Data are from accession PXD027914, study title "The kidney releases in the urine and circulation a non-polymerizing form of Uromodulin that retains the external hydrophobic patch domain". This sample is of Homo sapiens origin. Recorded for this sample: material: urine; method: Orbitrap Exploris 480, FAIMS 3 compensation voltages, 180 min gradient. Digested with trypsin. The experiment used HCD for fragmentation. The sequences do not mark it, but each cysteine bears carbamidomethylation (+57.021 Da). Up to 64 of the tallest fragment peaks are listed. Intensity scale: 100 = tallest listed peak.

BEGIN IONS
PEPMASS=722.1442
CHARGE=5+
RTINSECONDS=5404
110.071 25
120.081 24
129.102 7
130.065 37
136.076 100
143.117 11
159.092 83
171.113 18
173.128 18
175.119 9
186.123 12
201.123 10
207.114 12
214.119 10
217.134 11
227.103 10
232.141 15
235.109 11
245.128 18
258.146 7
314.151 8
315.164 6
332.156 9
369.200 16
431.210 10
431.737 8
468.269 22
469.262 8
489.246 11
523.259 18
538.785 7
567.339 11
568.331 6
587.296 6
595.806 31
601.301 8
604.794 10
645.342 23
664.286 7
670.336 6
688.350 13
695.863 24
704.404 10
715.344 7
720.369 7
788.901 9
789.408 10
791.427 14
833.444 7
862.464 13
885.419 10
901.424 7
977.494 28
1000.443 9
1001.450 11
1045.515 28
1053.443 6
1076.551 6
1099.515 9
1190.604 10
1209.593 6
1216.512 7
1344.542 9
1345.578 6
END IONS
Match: VASPFWPENYPHNSNYQWTVNVNASHVVHGR (90%)
Calculated monoisotopic mass: 3605.6977 Da | Explained intensity: 53% | Cleavages seen: 11 of 30 | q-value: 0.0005 | Source protein: Cubilin (CUBN, O60494) | Protein positions: 1863-1893 | Species: Homo sapiens | Order not fixed by the main ion series: V1-A2, P4-W6, P7-N23
Fragment matches:
110.071  immonium H
120.081  immonium F
136.076  immonium Y
143.117  a2
159.092  immonium W
171.113  b2
173.128  internal TV-CO
175.119  y1
186.123  internal VN-CO
201.123  internal TV
214.119  internal VN
217.134  internal PF-CO
227.103  internal PE
232.141  y2
245.128  internal PF
258.146  b3
369.200  y3
431.210  internal PFW
431.737  y8++
468.269  y4
567.339  y5
670.336  b6-H2O
688.350  b6
704.404  y6
791.427  y7
862.464  y8